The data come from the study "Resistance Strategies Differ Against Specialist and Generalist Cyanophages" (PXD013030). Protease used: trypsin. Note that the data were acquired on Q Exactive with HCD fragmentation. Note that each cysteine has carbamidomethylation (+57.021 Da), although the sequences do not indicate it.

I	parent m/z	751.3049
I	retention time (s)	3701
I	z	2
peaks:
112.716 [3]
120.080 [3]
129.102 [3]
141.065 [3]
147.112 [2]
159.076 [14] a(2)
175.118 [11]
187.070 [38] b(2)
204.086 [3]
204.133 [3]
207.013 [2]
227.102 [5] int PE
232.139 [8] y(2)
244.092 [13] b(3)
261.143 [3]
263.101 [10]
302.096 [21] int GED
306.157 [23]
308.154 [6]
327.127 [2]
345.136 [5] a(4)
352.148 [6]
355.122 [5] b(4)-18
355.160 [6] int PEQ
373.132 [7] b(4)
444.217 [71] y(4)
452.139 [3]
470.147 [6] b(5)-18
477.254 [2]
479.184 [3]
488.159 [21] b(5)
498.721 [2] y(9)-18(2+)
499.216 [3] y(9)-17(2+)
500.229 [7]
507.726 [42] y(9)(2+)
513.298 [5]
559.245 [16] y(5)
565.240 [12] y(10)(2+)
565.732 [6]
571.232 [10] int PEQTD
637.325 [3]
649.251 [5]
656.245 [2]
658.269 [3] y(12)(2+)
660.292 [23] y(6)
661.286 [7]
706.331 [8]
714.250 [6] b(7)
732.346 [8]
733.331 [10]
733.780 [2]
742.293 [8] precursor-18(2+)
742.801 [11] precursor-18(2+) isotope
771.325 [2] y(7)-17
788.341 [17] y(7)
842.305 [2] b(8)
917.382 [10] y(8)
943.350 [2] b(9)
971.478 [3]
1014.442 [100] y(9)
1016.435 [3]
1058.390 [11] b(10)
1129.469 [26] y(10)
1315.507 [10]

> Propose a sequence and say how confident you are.
GEGEDPEQTDPDRG [confident, 99%]

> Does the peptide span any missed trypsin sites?
Missed sites: 1, after R13.